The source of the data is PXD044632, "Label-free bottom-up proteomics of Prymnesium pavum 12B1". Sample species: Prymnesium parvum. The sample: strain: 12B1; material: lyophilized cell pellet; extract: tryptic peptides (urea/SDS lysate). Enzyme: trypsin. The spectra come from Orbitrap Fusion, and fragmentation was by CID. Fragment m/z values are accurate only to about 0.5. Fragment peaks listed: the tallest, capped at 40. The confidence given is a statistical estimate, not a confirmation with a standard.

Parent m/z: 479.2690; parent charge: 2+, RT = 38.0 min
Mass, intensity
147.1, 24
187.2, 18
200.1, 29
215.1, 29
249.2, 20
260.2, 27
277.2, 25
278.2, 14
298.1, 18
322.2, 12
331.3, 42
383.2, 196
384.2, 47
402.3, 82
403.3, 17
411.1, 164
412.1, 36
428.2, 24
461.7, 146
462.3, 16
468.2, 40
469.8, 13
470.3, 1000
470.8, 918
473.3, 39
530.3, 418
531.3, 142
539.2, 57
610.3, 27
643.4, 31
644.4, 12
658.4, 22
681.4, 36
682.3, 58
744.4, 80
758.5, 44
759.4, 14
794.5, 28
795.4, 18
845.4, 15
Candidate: QADIGAAAIK
Estimated probability: 0.99
Elemental formula: C41H72N12O14; Calculated mass: 956.5291 Da; Observed mass: 956.523 Da
Ion assignments: 147.1 -> y1, 200.1 -> b2, 260.2 -> y2, 298.1 -> b3-NH3, 331.3 -> y3, 402.3 -> y4, 403.3 -> y4 isotope, 411.1 -> b4-NH3, 412.1 -> b4-NH3 isotope, 428.2 -> b4, 468.2 -> b5-NH3, 470.3 -> parent-H2O++, 473.3 -> y5, 530.3 -> y6, 531.3 -> y6 isotope, 539.2 -> b6-NH3, 610.3 -> b7-NH3, 643.4 -> y7, 644.4 -> y7 isotope, 681.4 -> b8-NH3, 758.5 -> y8, 759.4 -> y8 isotope, 794.5 -> b9-NH3, 795.4 -> b9-NH3 isotope